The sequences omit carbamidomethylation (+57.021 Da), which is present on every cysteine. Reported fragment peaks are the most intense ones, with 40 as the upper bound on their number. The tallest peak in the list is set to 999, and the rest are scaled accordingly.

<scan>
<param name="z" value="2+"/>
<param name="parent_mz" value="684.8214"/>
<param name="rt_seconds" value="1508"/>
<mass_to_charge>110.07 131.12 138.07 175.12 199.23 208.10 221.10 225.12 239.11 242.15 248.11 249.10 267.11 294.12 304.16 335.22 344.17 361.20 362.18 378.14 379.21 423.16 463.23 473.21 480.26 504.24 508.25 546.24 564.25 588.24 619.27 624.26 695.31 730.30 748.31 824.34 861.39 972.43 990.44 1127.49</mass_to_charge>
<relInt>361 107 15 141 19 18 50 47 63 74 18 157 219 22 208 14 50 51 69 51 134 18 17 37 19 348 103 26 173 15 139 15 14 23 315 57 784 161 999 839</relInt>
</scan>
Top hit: IQHEIEDAEER
How sure: 0.99
Modifications: none
Precursor error: -2.5 ppm
Explained intensity: 91%
Bonds covered: 8 of 10
Neutral mass: 1367.628 Da
Order not fixed by the main ion series: I1-Q2, A8-E9
Ions assigned: {"y8": 990.44, "y9": 1127.49, "y7": 861.39, "imm H": 110.07, "y4": 504.24, "y6": 748.31, "internal HE": 267.11, "y2": 304.16, "y9(2+)": 564.25, "y8-18": 972.43, "internal HE-18": 249.10, "y1": 175.12, "y5": 619.27, "b3": 379.21, "b4": 508.25, "b2": 242.15, "b3-17": 362.18, "internal HE-28": 239.11, "b3-18": 361.20, "b2-17": 225.12, "y6-18": 730.30, "a4": 480.26}

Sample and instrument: Source organism: Schistosoma mansoni. The sample: material: esophageal fragment of adult worm; time: adult, 45 days after mouse infection. enzyme=trypsin. These spectra were measured on Q Exactive HF.